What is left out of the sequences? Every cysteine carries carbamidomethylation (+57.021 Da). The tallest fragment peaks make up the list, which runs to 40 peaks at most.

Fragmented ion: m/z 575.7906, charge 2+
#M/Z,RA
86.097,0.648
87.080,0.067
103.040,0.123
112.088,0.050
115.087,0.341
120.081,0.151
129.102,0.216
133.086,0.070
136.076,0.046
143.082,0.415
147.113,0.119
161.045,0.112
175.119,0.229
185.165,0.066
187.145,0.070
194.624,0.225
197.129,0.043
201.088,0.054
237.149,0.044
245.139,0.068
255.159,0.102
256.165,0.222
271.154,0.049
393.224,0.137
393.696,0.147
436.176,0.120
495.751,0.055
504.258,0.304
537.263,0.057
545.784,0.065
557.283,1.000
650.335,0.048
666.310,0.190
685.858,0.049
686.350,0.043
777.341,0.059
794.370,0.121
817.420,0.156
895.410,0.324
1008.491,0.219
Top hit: [Carbamyl]-VLTQEDFQK - confident
Theoretical neutral mass: 1149.5666 Da
Precursor mass error: +0.0 ppm
Intensity explained: 47%
Backbone bonds with an ion: 6 of 8
Taxon: Homo sapiens
Neutral mass: 1149.567 Da
Residues whose order the peaks leave open: D6-Q8
Fragment assignments: 86.097 is immonium L/I; 143.082 is b1; 115.087 is a1; 895.410 is y7; 256.165 is b2; 1008.491 is y8; 129.102 is y1-H2O; 666.310 is y5; 120.081 is immonium F; 794.370 is y6; 147.113 is y1; 777.341 is y6-NH3; 537.263 is y4; 495.751 is y8-H2O(2+)

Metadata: The sample was sourced from Homo sapiens. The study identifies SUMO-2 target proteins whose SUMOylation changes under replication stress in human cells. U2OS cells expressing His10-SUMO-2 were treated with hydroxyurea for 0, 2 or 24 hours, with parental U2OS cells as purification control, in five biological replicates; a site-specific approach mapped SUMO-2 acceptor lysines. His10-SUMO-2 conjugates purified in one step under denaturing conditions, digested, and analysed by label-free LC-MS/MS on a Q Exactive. Experimental condition: strain: U2OS; extract: His10-SUMO-2 conjugate purification (denaturing). The peptides result from digestion with trypsin. Fragmentation was done with HCD.